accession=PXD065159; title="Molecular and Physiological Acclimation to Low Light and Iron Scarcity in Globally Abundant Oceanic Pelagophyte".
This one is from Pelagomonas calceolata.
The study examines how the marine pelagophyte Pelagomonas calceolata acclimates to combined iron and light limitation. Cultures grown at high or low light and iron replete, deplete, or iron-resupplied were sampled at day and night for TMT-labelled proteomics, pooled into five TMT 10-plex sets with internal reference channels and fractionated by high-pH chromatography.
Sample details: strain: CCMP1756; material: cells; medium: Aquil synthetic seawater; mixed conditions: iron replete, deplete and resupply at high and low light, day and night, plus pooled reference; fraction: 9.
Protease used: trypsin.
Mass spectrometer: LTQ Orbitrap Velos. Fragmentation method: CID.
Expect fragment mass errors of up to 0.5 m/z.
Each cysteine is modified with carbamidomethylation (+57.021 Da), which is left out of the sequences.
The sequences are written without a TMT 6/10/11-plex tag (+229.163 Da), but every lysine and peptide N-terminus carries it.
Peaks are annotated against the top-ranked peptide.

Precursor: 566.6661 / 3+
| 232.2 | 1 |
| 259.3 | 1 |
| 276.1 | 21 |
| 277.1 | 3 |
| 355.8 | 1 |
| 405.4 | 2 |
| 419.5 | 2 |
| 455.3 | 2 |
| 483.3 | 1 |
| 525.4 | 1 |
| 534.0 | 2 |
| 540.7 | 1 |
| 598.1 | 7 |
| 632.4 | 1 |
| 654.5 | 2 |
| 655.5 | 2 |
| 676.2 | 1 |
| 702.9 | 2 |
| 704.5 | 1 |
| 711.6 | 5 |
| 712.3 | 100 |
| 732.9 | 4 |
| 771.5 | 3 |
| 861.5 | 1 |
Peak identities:
| m/z | ion |
|---|---|
| 276.1 | y2 |
| 861.5 | y9 |
| 455.3 | b7++ |
| 598.1 | b11++ |
| 712.3 | b13++ |
| 702.9 | b13-H2O++ |
Candidate sequences:
1. GRVPVVAGTGAIDTR [very high, 99%]
Mods: only the fixed ones
Chemical formula: C70[13C]4H129N22[15N]O22
Theoretical neutral mass: 1696.9787 Da
Mass error: -1.3 ppm
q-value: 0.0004
Taxon: Pelagomonas calceolata
Measured neutral mass: 1696.976 Da
Residues the ladder does not order: G1-V6, G8-A11, I12-D13, T14-R15